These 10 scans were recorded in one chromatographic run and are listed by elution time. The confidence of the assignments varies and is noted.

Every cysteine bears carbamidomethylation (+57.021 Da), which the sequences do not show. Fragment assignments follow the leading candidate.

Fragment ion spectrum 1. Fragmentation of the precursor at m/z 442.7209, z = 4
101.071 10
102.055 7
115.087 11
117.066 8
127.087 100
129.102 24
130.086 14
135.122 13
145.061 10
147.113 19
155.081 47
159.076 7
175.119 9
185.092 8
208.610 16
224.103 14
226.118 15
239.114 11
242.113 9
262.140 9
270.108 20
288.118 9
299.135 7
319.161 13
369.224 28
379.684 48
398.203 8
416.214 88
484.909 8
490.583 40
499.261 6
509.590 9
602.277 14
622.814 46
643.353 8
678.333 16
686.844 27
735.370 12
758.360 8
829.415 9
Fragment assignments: nothing assigned
Peptide matches: none found

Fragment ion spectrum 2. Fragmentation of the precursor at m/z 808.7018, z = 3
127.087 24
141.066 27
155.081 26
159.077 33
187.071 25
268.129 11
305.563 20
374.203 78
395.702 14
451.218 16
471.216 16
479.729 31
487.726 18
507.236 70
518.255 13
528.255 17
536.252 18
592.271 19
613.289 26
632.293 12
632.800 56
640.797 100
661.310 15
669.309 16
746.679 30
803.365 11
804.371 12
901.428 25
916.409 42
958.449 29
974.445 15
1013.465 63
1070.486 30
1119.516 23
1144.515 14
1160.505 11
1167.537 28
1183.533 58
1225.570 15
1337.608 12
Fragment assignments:
- y4+, 374.203
- y6+ +GS, 518.255
- y7+ +N, 632.293
- y9+ +GN, 803.365
- y10+ +P(ox), 916.409
- y11+ +P, 1013.465
- y11++, 507.236
- y12+ +G, 1070.486
- y13+ +P(ox), 1183.533
- y13++, 592.271
- y14++ +P, 640.797
- y15+ +G, 1337.608
- y15++, 669.309
- y25++, 1119.516
- y25+++, 746.679
- b2+ +GE, 187.071
- b13+, 1144.515
- b11-H2O++, 471.216
- a2+, 159.077
- PG-CO internal, 127.087
- PG internal, 155.081
- GPP(ox) internal, 268.129
Peptide matches:
1. GEPGPQGHAGAQGPP(ox)GPP(ox)GNNGSP(ox)GGK [40%]

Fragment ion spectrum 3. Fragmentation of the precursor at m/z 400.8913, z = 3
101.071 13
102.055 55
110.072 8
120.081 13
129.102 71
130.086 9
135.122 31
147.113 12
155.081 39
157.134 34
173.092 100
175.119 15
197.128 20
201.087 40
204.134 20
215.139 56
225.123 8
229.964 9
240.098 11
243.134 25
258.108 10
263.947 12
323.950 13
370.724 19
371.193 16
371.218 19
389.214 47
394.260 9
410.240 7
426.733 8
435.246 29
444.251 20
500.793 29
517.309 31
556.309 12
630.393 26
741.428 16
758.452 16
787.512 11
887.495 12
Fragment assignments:
- y1+ +K, 147.113
- y2+ +G, 204.134
- y4+ +GQ, 389.214
- y5+ +K, 517.309
- y6+ +L, 630.393
- y7+ +Q, 758.452
- y8+ +E, 887.495
- y8++, 444.251
- y9++ +L, 500.793
- b2+ +AE, 201.087
- y1-H2O+, 129.102
- y1-NH3+, 130.086
- y7-NH3+, 741.428
- y7-NH3++, 371.218
- y10-H2O++, 556.309
- a2+, 173.092
- EL-CO internal, 215.139
- EL-H2O internal, 225.123
- EQ-H2O internal, 240.098
- EL internal, 243.134
- EQ internal, 258.108
- LEQ internal, 371.193
- imm. Q, 101.071
- imm. E, 102.055
Peptide matches:
1. AELEQLKGQGK [99%]

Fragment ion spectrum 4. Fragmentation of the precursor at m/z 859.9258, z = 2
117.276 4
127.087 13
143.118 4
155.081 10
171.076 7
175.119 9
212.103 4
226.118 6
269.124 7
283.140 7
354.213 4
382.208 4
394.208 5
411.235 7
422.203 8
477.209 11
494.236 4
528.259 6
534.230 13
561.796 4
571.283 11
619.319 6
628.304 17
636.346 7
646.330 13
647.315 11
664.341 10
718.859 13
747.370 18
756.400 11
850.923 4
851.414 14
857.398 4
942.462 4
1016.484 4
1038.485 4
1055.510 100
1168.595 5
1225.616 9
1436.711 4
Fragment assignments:
- y1+ +R, 175.119
- y5+, 571.283
- y6+ +G, 628.304
- y7+ +K, 756.400
- y9+ +GE, 942.462
- y10+ +P(ox), 1055.510
- y10++, 528.259
- y11+ +I, 1168.595
- y12+ +G, 1225.616
- y14+ +PN, 1436.711
- y14++, 718.859
- y15++ +G, 747.370
- b2+ +GP, 155.081
- b3+ +A, 226.118
- b4+ +G, 283.140
- b6+ +PN, 494.236
- b8+ +GI, 664.341
- y10-NH3+, 1038.485
- b6-NH3+, 477.209
- b7-NH3+, 534.230
- b8-H2O+, 646.330
- b8-NH3+, 647.315
- a2+, 127.087
- a8+, 636.346
- p-H2O++, 850.923
- p-NH3++, 851.414
- P(ox)G internal, 171.076
- PN internal, 212.103
- GPN internal, 269.124
- PNGI internal, 382.208
Peptide matches:
1. GPAGPNGIP(ox)GEKGPP(ox)GER [70%]

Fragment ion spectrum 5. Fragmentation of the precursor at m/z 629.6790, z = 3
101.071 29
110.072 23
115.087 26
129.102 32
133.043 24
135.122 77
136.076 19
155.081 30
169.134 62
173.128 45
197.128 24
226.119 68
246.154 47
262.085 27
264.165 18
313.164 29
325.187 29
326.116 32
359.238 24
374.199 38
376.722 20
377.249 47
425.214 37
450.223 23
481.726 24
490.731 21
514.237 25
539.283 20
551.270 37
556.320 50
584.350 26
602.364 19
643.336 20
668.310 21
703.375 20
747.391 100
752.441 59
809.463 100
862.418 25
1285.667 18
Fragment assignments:
- y2+ +CK(+6), 313.164
- y3+ +H, 450.223
- y4+ +T, 551.270
- y6+ +PV, 747.391
- y6++, 374.199
- y7+ +D, 862.418
- y11+, 1285.667
- y11++, 643.336
- b2+ +EK(+6), 264.165
- b3+ +L, 377.249
- b5+ +PQ, 602.364
- y1-H2O+, 135.122
- b2-H2O+, 246.154
- b3-H2O+, 359.238
- b5-H2O+, 584.350
- QPV internal, 325.187
- PVQVD internal, 539.283
- imm. Q, 101.071
- imm. H, 110.072
- imm. C(cam), 133.043
Peptide matches:
1. EK(+6)LPQPVQVDPVTHCK(+6) [99%]

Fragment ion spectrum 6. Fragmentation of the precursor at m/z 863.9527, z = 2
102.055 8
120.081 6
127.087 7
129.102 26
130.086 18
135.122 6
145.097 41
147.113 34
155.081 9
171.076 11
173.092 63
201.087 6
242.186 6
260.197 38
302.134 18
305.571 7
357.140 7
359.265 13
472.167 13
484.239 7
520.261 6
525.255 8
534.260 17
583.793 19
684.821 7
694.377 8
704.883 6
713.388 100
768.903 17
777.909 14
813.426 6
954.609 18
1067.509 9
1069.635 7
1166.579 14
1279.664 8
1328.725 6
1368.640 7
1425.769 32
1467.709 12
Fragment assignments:
- y1+ +K, 147.113
- y2+ +L, 260.197
- y3+ +V, 359.265
- y9+, 954.609
- y10+ +D, 1069.635
- y13+ +SGD, 1328.725
- y14+ +P, 1425.769
- y14++, 713.388
- y15++ +E, 777.909
- y16++ +A, 813.426
- b2+ +TA, 173.092
- b3+ +E, 302.134
- b14+, 1368.640
- b14++, 684.821
- b15+ +V, 1467.709
- y1-H2O+, 129.102
- y1-NH3+, 130.086
- y2-H2O+, 242.186
- y15-H2O++, 768.903
- b2-H2O+, 155.081
- a2+, 145.097
- AE internal, 201.087
- PSGD internal, 357.140
- PSGDD internal, 472.167
- imm. E, 102.055
Peptide matches:
1. TAEPSGDDVRGPSVVLK [99%]

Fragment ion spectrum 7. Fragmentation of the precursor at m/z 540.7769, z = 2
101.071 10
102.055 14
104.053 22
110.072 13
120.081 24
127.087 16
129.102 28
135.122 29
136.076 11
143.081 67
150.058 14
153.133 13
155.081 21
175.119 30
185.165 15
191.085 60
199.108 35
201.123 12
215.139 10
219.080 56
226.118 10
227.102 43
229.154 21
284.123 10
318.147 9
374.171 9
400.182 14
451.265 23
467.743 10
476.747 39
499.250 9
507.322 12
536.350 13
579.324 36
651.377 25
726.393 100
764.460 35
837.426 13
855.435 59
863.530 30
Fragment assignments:
- y1+ +R, 175.119
- y3+ +YI, 451.265
- y4+ +Q, 579.324
- y5+ +F, 726.393
- y6+ +E, 855.435
- y7++ +P, 476.747
- b3+ +AGP, 226.118
- y6-H2O+, 837.426
- y7-H2O++, 467.743
- a2+, 101.071
- GPE internal, 284.123
- PEF internal, 374.171
- imm. E, 102.055
- imm. F, 120.081
- imm. Y, 136.076
Peptide matches:
1. AGPEFQYIR [99%]

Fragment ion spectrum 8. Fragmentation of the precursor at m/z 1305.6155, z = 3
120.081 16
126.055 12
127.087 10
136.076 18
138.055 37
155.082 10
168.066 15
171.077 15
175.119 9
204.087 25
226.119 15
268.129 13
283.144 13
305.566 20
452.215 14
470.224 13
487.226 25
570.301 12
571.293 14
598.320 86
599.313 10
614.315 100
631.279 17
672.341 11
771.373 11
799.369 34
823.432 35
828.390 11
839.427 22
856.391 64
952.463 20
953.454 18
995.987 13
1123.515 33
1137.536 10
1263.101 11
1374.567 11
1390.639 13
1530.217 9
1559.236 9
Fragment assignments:
- y5+, 598.320
- y7+ +PQ, 823.432
- y18++, 995.987
- y24++, 1263.101
- y30++, 1530.217
- b5+, 487.226
- b7+ +SG, 631.279
- b9+ +PA, 799.369
- b10+ +G, 856.391
- b13+ +PP(ox)G, 1123.515
- b16+ +PP(ox)G, 1390.639
- a9+, 771.373
- GP-CO internal, 127.087
- GP internal, 155.082
- P(ox)G internal, 171.077
- PQ internal, 226.119
- GPP(ox) internal, 268.129
- PPQE internal, 452.215
- imm. F, 120.081
- imm. Y, 136.076
Peptide matches:
1. GRTGDSGPAGPP(ox)GPP(ox)GPP(ox)GPP(ox)GPPSGGYDFSFLPQPPQEK [25%]
2. GRTGDSGPAGPP(ox)GPP(ox)GPPGP(ox)P(ox)GPPSGGYDFSFLPQPPQEK [5%]

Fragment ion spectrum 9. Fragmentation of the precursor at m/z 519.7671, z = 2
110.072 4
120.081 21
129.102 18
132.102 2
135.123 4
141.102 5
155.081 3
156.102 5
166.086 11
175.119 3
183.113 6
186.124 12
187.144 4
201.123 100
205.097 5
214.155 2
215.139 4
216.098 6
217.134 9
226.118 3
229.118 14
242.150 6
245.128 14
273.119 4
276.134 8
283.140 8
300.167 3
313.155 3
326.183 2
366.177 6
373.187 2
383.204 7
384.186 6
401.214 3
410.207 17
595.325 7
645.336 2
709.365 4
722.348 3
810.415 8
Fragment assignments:
- y1+ +F, 166.086
- y2+ +F, 313.155
- y3+ +P, 410.207
- y5+ +GK, 595.325
- y6+ +N, 709.365
- y7+ +T, 810.415
- b2+ +DI, 229.118
- a2+, 201.123
- GK internal, 186.124
- IT-CO internal, 187.144
- IT internal, 215.139
- TN internal, 216.098
- PF-CO internal, 217.134
- PF internal, 245.128
- TNG internal, 273.119
- NGK internal, 300.167
- TNGK internal, 401.214
- imm. F, 120.081
Peptide matches:
1. DITNGKPFF [99%]

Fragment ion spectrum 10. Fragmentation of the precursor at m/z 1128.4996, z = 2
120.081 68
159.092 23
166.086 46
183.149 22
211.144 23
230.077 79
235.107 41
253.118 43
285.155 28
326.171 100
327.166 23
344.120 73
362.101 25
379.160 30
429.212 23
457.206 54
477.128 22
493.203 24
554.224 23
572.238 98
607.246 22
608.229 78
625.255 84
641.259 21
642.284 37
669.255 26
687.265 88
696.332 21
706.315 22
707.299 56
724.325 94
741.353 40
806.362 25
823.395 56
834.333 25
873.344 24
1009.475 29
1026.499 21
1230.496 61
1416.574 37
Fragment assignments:
- y1+ +F, 166.086
- y2+ +S, 253.118
- y11+, 1230.496
- y12+ +W, 1416.574
- b2+ +DN, 230.077
- b3+ +N, 344.120
- b4+ +L, 457.206
- b7+ +GGA, 642.284
- b8+ +V, 741.353
- b10+ +VW, 1026.499
- y2-H2O+, 235.107
- y4-H2O+, 379.160
- y6-H2O+, 641.259
- b6-NH3+, 554.224
- b7-NH3+, 625.255
- b8-NH3+, 724.325
- b9-NH3+, 823.395
- b10-NH3+, 1009.475
- a4+, 429.212
- PL-CO internal, 183.149
- PL internal, 211.144
- NLG internal, 285.155
- PLD internal, 326.171
- DMD internal, 362.101
- DMDD internal, 477.128
- PLDMD internal, 572.238
- PLDMDD internal, 687.265
- imm. F, 120.081
- imm. W, 159.092
Peptide matches:
1. DNNLGGAVVWPLDMDDFSGSF [90%]

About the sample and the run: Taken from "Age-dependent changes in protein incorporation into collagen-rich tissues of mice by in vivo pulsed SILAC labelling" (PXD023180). The origin of the sample is Mus musculus. Male mice were fed a heavy-lysine SILAC diet for 3-week pulses at different ages (weaning to 7 weeks, with or without a 3-week light chase; 12–15 weeks; 42–45 weeks). The study measured new protein incorporation into cartilage, bone, skin and plasma to follow proteome turnover during skeletal growth and ageing. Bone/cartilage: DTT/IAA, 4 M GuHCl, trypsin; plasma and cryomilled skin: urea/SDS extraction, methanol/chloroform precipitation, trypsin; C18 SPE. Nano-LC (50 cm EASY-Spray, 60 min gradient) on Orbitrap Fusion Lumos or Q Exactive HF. The sample: treatment: pulsed SILAC heavy lysine diet. The proteins underwent trypsin digestion. Tandem mass spectra were obtained by HCD.